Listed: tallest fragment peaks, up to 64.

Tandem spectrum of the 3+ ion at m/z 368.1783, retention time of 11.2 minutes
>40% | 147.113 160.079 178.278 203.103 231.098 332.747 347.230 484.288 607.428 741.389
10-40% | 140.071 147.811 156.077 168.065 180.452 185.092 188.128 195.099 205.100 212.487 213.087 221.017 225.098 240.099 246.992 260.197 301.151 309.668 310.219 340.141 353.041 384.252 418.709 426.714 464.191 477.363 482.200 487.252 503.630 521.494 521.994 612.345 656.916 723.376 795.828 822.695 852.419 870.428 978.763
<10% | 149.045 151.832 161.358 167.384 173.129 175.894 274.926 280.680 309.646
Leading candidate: MTEEQHSLK, 99%
Chemical formula: C45H75N13O17S | Calculated monoisotopic mass: 1101.5125 Da | Mass error: +0.6 ppm | Backbone bonds with an ion: 7 of 8 | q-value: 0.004 | Taxon: Homo sapiens | Precursor neutral mass: 1101.513 Da
Interpreted peaks: 147.113 -> y1 | 205.100 -> a2 | 260.197 -> y2 | 347.230 -> y3 | 426.714 -> y7-H2O^2 | 482.200 -> int(EQHS) | 484.288 -> y4 | 612.345 -> y5 | 723.376 -> y6-H2O | 741.389 -> y6 | 852.419 -> y7-H2O | 870.428 -> y7

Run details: Species listed for the study: Homo sapiens and Mus musculus. Sample conditions: genotype: JMJD5 wild type. Proteolysis: trypsin. The instrument was Orbitrap Fusion Lumos, and the fragmentation method was HCD.